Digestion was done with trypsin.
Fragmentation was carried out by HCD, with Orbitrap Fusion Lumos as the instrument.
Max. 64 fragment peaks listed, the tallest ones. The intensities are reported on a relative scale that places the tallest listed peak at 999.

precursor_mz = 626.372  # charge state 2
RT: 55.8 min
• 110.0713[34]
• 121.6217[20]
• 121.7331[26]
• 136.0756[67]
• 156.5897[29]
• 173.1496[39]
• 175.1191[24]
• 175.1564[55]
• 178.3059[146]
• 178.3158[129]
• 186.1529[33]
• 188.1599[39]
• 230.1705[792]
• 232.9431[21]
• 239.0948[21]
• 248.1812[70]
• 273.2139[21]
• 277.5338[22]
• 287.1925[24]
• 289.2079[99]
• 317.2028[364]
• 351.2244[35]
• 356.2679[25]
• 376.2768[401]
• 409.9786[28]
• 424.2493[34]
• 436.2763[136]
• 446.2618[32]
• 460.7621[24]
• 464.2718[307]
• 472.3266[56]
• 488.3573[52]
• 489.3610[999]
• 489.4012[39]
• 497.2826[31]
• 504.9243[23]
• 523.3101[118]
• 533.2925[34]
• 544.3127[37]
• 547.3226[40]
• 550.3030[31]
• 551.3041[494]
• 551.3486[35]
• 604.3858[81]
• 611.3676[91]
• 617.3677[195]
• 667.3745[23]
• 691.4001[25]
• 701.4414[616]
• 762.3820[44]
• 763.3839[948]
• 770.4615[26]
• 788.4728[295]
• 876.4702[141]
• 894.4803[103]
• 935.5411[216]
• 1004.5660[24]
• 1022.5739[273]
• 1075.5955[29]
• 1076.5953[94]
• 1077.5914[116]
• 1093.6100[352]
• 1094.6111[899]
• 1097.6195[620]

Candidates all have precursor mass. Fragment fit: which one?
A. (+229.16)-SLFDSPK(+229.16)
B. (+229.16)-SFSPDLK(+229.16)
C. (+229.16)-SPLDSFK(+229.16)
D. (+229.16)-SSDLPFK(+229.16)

Pick B, (+229.16)-SFSPDLK(+229.16). Compare the matched b and y ions: 4 for A, 12 for B, 4 for C and 4 for D.

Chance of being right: 0.99
Ion assignments: cleaved tag at 230.1705; a1 at 289.2079; b1 at 317.2028; y4++ at 351.2244; y1 at 376.2768; a2 at 436.2763; b2-H2O at 446.2618; b2 at 464.2718; y2 at 489.3610; a3 at 523.3101; b3-H2O at 533.2925; b3 at 551.3041; y3 at 604.3858; precursor-H2O++ at 617.3677; y4 at 701.4414; b5 at 763.3839; y5-H2O at 770.4615; y5 at 788.4728; b6 at 876.4702; y6 at 935.5411